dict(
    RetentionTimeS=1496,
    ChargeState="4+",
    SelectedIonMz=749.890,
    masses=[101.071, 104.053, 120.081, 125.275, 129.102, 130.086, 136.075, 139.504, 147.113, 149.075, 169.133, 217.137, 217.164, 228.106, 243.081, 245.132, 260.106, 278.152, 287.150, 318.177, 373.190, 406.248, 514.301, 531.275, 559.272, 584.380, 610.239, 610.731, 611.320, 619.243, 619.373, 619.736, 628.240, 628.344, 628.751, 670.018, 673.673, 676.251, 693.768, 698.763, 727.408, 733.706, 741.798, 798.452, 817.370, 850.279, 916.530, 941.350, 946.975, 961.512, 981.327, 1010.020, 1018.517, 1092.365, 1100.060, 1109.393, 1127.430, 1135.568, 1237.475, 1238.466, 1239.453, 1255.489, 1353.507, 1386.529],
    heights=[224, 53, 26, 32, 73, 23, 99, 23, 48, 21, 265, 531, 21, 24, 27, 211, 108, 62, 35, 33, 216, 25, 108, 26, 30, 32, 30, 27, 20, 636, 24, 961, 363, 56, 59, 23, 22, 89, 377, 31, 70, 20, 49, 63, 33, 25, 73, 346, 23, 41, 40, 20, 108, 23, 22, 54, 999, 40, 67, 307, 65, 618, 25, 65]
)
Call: SDLERTDLSKEKTGVFTGAYAVNPVNGK
Assignment confidence: very likely, 90%
Alternative assignments: none
Mods: none
Formula: C130H210N36O45
Matched intensity: 11%
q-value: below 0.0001
Source protein: Leucine--tRNA ligase (leuS, B2UM29)
Organism: Akkermansia muciniphila
Precursor neutral mass: 2995.531 Da
Residues the ladder does not order: S1-D7, L8-A19, P24-V25, N26-G27
Annotation:
* 120.081 = F immonium
* 129.102 = y1-H2O
* 130.086 = y1-NH3
* 136.075 = Y immonium
* 147.113 = y1
* 318.177 = y3
* 514.301 = y5
* 611.320 = y6-NH3
* 628.344 = y6
* 727.408 = y7
* 733.706 = b20(3+)
* 798.452 = y8
* 817.370 = b7
* 961.512 = y9
* 1010.020 = b19-NH3(2+)
* 1018.517 = b19(2+)
* 1100.060 = b20(2+)
* 1135.568 = b21(2+)

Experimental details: Sample species: Akkermansia muciniphila ATCC BAA-835. Cleavage enzyme: trypsin. MS2 spectra: HCD, acquired on Orbitrap Exploris 480.